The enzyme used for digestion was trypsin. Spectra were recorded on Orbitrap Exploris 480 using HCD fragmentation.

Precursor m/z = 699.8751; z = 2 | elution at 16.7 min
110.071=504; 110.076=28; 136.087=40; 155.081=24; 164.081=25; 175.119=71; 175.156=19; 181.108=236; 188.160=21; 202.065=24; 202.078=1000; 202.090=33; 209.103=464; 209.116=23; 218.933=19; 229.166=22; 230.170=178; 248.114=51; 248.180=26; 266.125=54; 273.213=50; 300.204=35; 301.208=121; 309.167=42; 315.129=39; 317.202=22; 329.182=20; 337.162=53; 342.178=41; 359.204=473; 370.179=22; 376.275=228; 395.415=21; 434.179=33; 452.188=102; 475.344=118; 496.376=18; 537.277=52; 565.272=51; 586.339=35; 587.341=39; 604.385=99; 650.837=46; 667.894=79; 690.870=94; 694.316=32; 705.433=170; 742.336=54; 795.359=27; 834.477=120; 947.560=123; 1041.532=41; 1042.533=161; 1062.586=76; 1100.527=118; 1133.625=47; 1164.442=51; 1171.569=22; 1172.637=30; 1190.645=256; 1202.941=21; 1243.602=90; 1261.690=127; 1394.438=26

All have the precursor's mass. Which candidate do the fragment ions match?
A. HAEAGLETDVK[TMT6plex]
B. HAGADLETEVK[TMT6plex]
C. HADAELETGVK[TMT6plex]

Answer: B
A count of matched b and y ions gives 5 for A, 17 for B and 5 for C.

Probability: 99%
Labelled peaks:
ion	m/z
immonium H	110.071
a2	181.108
b2	209.103
cleaved tag	230.170
b3-H2O	248.114
b3	266.125
a4	309.167
int. AGAD	315.129
b4	337.162
y1	376.275
b5-H2O	434.179
b5	452.188
y2	475.344
a6	537.277
b6	565.272
y3	604.385
precursor-H2O++	690.870
b7	694.316
y4	705.433
b8	795.359
y5	834.477
y6	947.560
y7	1062.586
y8	1133.625
y9-H2O	1172.637
y9	1190.645
y10	1261.690